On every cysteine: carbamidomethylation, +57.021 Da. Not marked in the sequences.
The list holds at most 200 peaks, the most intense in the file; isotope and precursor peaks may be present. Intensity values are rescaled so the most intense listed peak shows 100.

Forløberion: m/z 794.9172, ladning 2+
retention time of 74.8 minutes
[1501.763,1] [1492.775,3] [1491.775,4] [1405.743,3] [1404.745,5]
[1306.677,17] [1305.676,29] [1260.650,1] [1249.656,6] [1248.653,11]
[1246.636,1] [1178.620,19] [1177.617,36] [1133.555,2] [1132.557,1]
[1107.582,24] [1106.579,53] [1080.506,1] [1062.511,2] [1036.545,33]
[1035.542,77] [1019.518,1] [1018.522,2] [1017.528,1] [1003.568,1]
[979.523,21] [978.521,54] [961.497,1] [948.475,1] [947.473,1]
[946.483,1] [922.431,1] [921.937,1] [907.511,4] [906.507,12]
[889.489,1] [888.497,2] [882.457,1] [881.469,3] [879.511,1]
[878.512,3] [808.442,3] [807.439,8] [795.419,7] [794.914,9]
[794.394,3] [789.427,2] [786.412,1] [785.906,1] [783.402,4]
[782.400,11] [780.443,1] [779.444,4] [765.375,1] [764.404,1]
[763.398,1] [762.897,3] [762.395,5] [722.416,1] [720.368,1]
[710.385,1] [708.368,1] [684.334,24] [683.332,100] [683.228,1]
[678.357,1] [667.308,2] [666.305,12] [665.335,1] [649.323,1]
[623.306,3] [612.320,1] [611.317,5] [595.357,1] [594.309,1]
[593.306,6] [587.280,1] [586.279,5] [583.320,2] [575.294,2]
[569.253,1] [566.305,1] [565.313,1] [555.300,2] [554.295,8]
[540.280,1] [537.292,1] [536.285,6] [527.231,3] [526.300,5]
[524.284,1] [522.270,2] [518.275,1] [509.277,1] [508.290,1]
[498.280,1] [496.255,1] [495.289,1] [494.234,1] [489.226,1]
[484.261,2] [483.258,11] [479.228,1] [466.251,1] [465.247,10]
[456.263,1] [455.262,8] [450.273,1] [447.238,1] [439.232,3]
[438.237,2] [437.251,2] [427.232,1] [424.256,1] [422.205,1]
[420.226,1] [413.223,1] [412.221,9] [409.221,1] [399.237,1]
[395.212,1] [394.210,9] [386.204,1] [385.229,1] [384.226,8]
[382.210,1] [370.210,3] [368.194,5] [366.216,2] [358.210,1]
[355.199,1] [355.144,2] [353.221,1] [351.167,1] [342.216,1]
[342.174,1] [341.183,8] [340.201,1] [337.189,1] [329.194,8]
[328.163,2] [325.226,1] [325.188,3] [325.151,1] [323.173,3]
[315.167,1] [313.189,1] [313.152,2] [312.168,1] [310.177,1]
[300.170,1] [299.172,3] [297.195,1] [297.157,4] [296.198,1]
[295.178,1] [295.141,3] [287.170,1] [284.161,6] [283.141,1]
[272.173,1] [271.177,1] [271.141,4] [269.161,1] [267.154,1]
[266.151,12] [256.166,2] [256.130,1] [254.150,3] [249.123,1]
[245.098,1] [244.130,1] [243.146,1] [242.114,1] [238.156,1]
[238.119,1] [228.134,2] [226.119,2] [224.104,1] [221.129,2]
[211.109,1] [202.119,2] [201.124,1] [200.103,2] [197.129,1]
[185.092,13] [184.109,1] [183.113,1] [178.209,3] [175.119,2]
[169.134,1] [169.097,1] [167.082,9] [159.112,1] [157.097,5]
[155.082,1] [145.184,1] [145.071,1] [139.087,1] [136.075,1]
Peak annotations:
- 155.082: internal GP
- 157.097: a2+
- 167.082: b2-H2O+
- 169.134: internal PV-CO
- 175.119: y1+
- 185.092: b2+
- 197.129: internal PV
- 200.103: internal GAA
- 226.119: internal AGP
- 228.134: internal VGA
- 244.130: internal SVG
- 254.150: internal GPV
- 256.166: a3+
- 266.151: b3-H2O+
- 267.154: b3-H2O+ isotope
- 271.141: internal GAAA
- 284.161: b3+
- 296.198: internal PVV
- 297.157: internal AAGP
- 299.172: internal VGAA
- 312.168: y3-NH3+
- 313.189: a4+
- 315.167: internal SVGA
- 323.173: b4-H2O+
- 325.188: internal AGPV
- 329.194: y3+
- 341.183: b4+
- 353.221: internal GPVV
- 355.144: internal PPC
- 384.226: a5+
- 385.229: a5+ isotope
- 394.210: b5-H2O+
- 395.212: b5-H2O+ isotope
- 412.221: b5+
- 413.223: b5+ isotope
- 455.262: a6+
- 456.263: a6+ isotope
- 465.247: b6-H2O+
- 466.251: b6-H2O+ isotope
- 483.258: b6+
- 484.261: b6+ isotope
- 489.226: y4+
- 518.275: y10++
- 526.300: a7+
- 536.285: b7-H2O+
- 537.292: b7-H2O+ isotope
- 554.295: b7+
- 555.300: b7+ isotope
- 569.253: y5-NH3+
- 583.320: a8+
- 586.279: y5+
- 587.280: y5+ isotope
- 593.306: b8-H2O+
- 594.309: b8-H2O+ isotope
- 611.317: b8+
- 612.320: b8+ isotope
- 666.305: y6-NH3+
- 667.308: y6-NH3+ isotope
- 683.332: y6+
- 684.334: y6+ isotope
- 708.368: b9+
- 765.375: y7-NH3+
- 779.444: a10+
- 780.443: a10+ isotope
- 782.400: y7+
- 783.402: y7+ isotope
- 785.906: precursor-H2O++
- 786.412: precursor-H2O++ isotope
- 789.427: b10-H2O+
- 794.914: precursor++
- 795.419: precursor++ isotope
- 807.439: b10+
- 808.442: b10+ isotope
- 878.512: a11+
- 879.511: a11+ isotope
- 881.469: y8+
- 888.497: b11-H2O+
- 906.507: b11+
- 907.511: b11+ isotope
- 961.497: y9-NH3+
- 978.521: y9+
- 979.523: y9+ isotope
- 1003.568: b12+
- 1018.522: y10-NH3+
- 1019.518: y10-NH3+ isotope
- 1035.542: y10+
- 1036.545: y10+ isotope
- 1106.579: y11+
- 1107.582: y11+ isotope
- 1177.617: y12+
- 1178.620: y12+ isotope
- 1248.653: y13+
- 1249.656: y13+ isotope
- 1260.650: b14+
- 1305.676: y14+
- 1306.677: y14+ isotope
- 1404.745: y15+
- 1405.743: y15+ isotope
- 1491.775: y16+
- 1492.775: y16+ isotope
First choice: PSVGAAAGPVVPPCPGR
Reliability: confident
Monoisotopic mass: 1587.8191 Da; Intensity explained: 86%; Cleavages seen: 15 of 16; Termini: one end was not made by the enzyme

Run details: Source species: Macaca mulatta. Experimental condition: material: depleted plasma; health: cortical injury of primary motor cortex; time: 14 days after injury (before second infusion). Proteolysis was carried out with trypsin. MS/MS on Orbitrap Fusion Lumos, fragmentation by HCD.